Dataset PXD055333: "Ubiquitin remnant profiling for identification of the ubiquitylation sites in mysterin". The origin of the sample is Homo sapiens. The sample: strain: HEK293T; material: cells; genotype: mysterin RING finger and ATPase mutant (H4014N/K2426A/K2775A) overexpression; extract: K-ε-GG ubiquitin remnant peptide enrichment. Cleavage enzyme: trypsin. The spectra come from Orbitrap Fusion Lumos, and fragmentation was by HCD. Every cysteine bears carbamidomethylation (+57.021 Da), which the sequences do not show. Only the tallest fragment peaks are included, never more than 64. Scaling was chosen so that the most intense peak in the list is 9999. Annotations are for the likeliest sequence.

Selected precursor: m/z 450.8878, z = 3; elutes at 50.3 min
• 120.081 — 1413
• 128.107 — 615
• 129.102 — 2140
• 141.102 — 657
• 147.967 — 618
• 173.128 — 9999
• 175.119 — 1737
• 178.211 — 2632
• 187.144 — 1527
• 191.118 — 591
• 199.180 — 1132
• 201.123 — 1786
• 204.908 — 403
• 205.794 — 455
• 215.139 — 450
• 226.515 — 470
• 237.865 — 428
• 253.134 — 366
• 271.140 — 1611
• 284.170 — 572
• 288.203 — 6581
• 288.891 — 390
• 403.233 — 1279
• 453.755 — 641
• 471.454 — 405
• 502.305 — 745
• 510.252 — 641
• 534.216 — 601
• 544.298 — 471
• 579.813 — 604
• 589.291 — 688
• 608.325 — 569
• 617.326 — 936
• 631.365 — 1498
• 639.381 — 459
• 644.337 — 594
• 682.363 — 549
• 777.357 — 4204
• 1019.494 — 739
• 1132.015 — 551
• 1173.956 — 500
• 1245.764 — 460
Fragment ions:
- y1 +R, 175.119
- y2 +I, 288.203
- y3 +D, 403.233
- y5 +DV, 617.326
- y6 +C, 777.357
- y7 +K[+114.0429], 1019.494
- y7 2+, 510.252
- b2 +SI, 201.123
- a2, 173.128
- internal MK[+114.0429]C, 534.216
Peptide call: SIMK[+114.0429]CDVDIR
Probability correct: 99%
PTMs: a diglycine remnant of ubiquitin on K4
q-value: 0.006
Precursor neutral mass: 1349.642 Da
Termini: one end was not made by the enzyme
Order taken from the database: S1-I2, D6-V7